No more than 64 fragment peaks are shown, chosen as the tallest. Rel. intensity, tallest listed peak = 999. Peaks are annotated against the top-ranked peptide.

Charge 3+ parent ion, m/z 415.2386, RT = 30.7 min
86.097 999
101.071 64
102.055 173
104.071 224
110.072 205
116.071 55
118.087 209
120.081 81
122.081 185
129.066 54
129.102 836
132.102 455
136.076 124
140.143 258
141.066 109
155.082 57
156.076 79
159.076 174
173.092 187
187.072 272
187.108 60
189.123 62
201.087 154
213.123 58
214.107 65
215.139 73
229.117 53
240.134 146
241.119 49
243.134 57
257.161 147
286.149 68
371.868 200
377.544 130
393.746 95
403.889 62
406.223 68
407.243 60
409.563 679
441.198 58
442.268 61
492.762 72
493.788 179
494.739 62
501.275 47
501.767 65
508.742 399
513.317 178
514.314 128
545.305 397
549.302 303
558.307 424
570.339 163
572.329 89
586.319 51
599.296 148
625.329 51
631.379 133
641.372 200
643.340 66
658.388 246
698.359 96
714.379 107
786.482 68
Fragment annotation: 132.102: y1; 545.305: y4; 658.388: y5; 786.482: y6; 393.746: y6++; 493.788: y8++; 558.307: y9++; 586.319: b5; 243.134: y2-NH3; 549.302: y9-H2O++; 240.134: b2-H2O; 241.119: b2-NH3; 441.198: b4-NH3; 409.563: parent-NH3+++; 173.092: EA-CO internal; 201.087: EA internal; 286.149: ER internal; 442.268: AEKL internal; 86.097: imm(L/I); 101.071: imm(Q); 102.055: imm(E)
Best candidate: KEAEKLERQL
Reliability: 0.99
Molecular formula: C53H94N16O18; Precursor error: +0.6 ppm; Intensity explained: 45%; Bond coverage: 6 of 9; Protein: Ribosome biogenesis protein NOP53 (NOP53, Q9NZM5); Location: 270-279; Precursor neutral mass: 1242.694 Da; Order not shown by the fragments: A3-E4, E7-Q9

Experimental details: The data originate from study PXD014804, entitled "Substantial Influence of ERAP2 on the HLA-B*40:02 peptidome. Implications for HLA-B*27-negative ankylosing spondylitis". Sampled organism(s): Homo sapiens. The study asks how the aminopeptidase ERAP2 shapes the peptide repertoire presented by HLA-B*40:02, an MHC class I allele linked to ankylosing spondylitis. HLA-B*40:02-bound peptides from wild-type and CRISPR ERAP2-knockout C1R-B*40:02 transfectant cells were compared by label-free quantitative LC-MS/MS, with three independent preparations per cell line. Experimental condition: strain: HMy2.C1R transfected with HLA-B*40:02; material: B lymphoblastoid cells; extract: HLA class I-bound peptides (W6/32 immunoaffinity, acid elution). Prep note: protease digestion skipped. Instrument: Q Exactive, HCD.